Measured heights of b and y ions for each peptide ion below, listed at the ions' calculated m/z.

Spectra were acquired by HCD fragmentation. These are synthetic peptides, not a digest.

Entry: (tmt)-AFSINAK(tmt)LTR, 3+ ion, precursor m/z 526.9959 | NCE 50
(175.119 87%) "y1"
(276.167 13%) "y2"
(301.207 75%) "b1"
(389.251 8%) "y3"
(448.276 70%) "b2"
(535.308 100%) "b3"
(595.869 3%) "b7²⁺"
(648.392 21%) "b4"
(746.509 2%) "y4"
(762.435 28%) "b5"
(817.546 3%) "y5"
(833.472 15%) "b6"
(931.589 9%) "y6"
(1044.673 3%) "y7"
(1131.705 6%) "y8"
(1278.773 2%) "y9"

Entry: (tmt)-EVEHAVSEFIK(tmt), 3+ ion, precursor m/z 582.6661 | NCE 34
(359.213 2%) "b1"
(362.695 100%) "b4²⁺"
(376.276 26%) "y1"
(398.214 57%) "b5²⁺"
(447.748 11%) "b6²⁺"
(458.281 2%) "b2"
(489.360 15%) "y2"
(491.264 5%) "b7²⁺"
(555.785 4%) "b8²⁺"
(587.324 18%) "b3"
(636.428 9%) "y3"
(724.383 3%) "b4"
(765.471 4%) "y4"
(795.420 2%) "b5"
(852.503 12%) "y5"
(951.571 4%) "y6"

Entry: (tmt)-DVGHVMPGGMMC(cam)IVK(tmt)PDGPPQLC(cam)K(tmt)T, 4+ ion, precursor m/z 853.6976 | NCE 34
(319.181 5%) "y3²⁺"
(319.677 100%) "b4²⁺"
(345.197 9%) "b1"
(369.211 47%) "b5²⁺"
(434.731 15%) "b6²⁺"
(444.266 4%) "b2"
(477.323 5%) "y2"
(488.278 2%) "y6²⁺"
(501.287 25%) "b3"
(511.768 2%) "b8²⁺"
(536.805 7%) "y7²⁺"
(540.279 11%) "b9²⁺"
(605.799 7%) "b10²⁺"
(637.354 16%) "y3"
(638.346 59%) "b4"
(671.355 6%) "y10²⁺"
(691.029 2%) "b15³⁺"
(737.414 32%) "b5"
(750.438 9%) "y4"
(848.779 6%) "y19³⁺"
(849.984 15%) "y11²⁺"
(857.411 1%) "b14²⁺"
(868.455 33%) "b6"
(878.497 2%) "y5"
(899.518 10%) "y12²⁺"
(956.061 6%) "y13²⁺"
(975.549 12%) "y6"
(1036.076 12%) "y14²⁺"
(1072.602 6%) "y7"
(1079.551 1%) "b9"
(1101.596 6%) "y15²⁺"
(1129.624 25%) "y8"
(1142.080 1%) "b17²⁺"
(1170.590 1%) "b18²⁺"
(1195.627 2%) "y17²⁺"
(1224.138 5%) "y18²⁺"
(1244.651 2%) "y9"
(1272.664 10%) "y19²⁺"
(1338.184 1%) "y20²⁺"
(1341.703 20%) "y10"

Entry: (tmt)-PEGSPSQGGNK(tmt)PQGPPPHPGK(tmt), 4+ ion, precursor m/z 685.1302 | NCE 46
(265.679 5%) "y3²⁺"
(376.276 28%) "y1"
(431.261 3%) "y6²⁺"
(433.297 29%) "y2"
(456.266 9%) "b2"
(513.287 11%) "b3"
(530.350 100%) "y3"
(572.327 8%) "y9²⁺"
(600.319 42%) "b4"
(667.409 5%) "y4"
(697.372 4%) "b5"
(749.407 33%) "b11²⁺"
(764.462 7%) "y5"
(784.404 13%) "b6"
(861.514 5%) "y6"
(861.962 15%) "b13²⁺"
(890.473 28%) "b14²⁺"
(912.462 7%) "b7"
(969.484 4%) "b8"
(1026.505 3%) "b9"
(1140.548 5%) "b10"

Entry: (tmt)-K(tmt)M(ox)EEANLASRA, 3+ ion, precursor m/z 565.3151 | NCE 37
(294.218 50%) "b1²⁺"
(404.225 25%) "y4"
(496.778 25%) "b4²⁺"
(532.297 25%) "b5²⁺"
(589.318 100%) "b6²⁺"
(631.352 25%) "y6"
(645.860 25%) "b7²⁺"
(702.389 75%) "y7"
(831.432 25%) "y8"

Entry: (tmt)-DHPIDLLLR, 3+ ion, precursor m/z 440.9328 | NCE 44
(175.119 36%) "y1"
(241.632 6%) "b2²⁺"
(288.203 6%) "y2"
(345.197 100%) "b1"
(401.287 6%) "y3"
(404.214 7%) "b5²⁺"
(482.256 55%) "b2"
(514.371 28%) "y4"
(629.398 22%) "y5"
(742.482 10%) "y6"
(839.535 2%) "y7"

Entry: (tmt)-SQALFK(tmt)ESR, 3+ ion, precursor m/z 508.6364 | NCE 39
(175.119 49%) "y1"
(262.151 100%) "y2"
(317.202 13%) "b1"
(374.729 3%) "y4²⁺"
(391.194 4%) "y3"
(445.261 26%) "b2"
(448.264 2%) "y5²⁺"
(504.806 5%) "y6²⁺"
(516.298 52%) "b3"
(540.324 9%) "y7²⁺"
(567.358 33%) "b6²⁺"
(604.353 14%) "y8²⁺"
(629.382 26%) "b4"
(631.879 90%) "b7²⁺"
(675.395 35%) "b8²⁺"
(748.451 5%) "y4"
(776.450 7%) "b5"
(895.520 4%) "y5"

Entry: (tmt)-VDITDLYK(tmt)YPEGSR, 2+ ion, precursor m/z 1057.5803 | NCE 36
(175.119 21%) "y1"
(319.172 39%) "y3"
(329.239 32%) "b1"
(444.266 100%) "b2"
(545.268 35%) "y5"
(557.350 19%) "b3"
(614.830 4%) "y8²⁺"
(658.397 8%) "b4"
(671.372 39%) "y9²⁺"
(703.918 11%) "b8²⁺"
(708.331 19%) "y6"
(728.885 5%) "y10²⁺"
(773.424 68%) "b5"
(785.450 11%) "b9²⁺"
(835.951 35%) "y12²⁺"
(886.508 18%) "b6"
(893.465 9%) "y13²⁺"
(898.498 13%) "b11²⁺"
(1049.572 38%) "b7"
(1065.589 15%) "y7"
(1228.652 15%) "y8"
(1341.736 54%) "y9"
(1456.763 10%) "y10"
(1557.811 16%) "y11"
(1670.895 19%) "y12"
(1785.922 9%) "y13"